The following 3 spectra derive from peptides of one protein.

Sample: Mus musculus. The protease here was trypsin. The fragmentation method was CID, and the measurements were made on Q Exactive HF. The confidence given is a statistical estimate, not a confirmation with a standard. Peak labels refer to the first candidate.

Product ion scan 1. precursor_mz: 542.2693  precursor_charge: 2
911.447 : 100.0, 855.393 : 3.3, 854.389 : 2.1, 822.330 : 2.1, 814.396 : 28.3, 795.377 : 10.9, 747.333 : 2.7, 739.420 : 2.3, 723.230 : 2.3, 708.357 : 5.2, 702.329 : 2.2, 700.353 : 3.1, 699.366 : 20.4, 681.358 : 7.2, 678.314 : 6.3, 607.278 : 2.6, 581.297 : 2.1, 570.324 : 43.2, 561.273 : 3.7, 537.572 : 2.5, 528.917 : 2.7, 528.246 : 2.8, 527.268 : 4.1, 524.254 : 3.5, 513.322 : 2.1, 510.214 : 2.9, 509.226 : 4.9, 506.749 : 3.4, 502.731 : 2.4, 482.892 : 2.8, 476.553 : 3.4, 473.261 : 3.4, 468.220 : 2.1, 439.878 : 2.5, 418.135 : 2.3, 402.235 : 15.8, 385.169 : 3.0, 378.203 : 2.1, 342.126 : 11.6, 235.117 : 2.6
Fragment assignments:
ion	m/z
y4	402.235
y6 +PA	570.324
y7 +E	699.366
y8 +D	814.396
y9 +P	911.447
y10++ +T	506.749
b4	385.169
y7-H2O	681.358
PDE internal	342.126
Assignment: ATPDEPAPASK
Posterior probability: 0.99
Alternative assignments: none

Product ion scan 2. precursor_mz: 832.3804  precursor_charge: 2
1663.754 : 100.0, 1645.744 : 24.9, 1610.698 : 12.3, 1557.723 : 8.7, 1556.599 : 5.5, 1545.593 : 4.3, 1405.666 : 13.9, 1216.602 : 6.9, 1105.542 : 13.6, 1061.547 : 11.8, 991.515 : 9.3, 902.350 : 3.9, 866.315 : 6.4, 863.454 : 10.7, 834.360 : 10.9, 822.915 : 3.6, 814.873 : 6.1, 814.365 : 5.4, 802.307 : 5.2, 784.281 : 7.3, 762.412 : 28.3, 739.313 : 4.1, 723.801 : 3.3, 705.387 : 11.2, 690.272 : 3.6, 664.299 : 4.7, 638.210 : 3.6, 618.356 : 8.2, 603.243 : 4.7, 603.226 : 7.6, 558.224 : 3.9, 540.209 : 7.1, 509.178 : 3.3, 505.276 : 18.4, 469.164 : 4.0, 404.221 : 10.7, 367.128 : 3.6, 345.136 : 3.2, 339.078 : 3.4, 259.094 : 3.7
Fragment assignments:
ion	m/z
y3 +QTR	404.221
y4 +T	505.276
y5 +L	618.356
y6 +S	705.387
y7 +G	762.412
y8 +T	863.454
y9 +Q	991.515
y13	1405.666
b2 +EE	259.094
b5 +GNQ	558.224
b8 +DQT	902.350
y11-H2O	1216.602
b5-H2O	540.209
b7-NH3	784.281
prec	1663.754
Assignment: EEGNQDQTGSLTQTR
Posterior probability: 0.99
Alternative assignments: none

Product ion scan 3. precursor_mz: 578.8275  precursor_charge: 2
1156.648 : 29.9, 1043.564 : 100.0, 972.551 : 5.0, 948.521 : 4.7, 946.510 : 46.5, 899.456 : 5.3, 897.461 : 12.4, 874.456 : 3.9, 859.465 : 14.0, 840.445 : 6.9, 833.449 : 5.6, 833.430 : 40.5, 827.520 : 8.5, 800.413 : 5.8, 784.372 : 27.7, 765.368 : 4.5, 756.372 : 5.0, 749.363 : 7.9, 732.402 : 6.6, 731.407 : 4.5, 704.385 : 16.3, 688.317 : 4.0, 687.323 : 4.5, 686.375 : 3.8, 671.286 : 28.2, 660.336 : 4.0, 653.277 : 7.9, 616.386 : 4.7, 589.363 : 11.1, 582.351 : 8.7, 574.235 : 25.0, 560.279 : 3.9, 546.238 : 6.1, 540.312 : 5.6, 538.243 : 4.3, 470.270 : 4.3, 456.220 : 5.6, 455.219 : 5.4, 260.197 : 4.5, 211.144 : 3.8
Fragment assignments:
ion	m/z
y2 +IK	260.197
y5 +TDI	589.363
y6 +D	704.385
y7 +E	833.430
y8 +L	946.510
y9 +P	1043.564
b2 +LP	211.144
b7	784.372
b8 +I	897.461
y6-H2O	686.375
prec	1156.648
PLEDTD internal	671.286
Assignment: LPLEDTDIIK
Posterior probability: 0.99
Alternative assignments: none

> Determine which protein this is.
Rho guanine nucleotide exchange factor 17 (Arhgef17, Q80U35).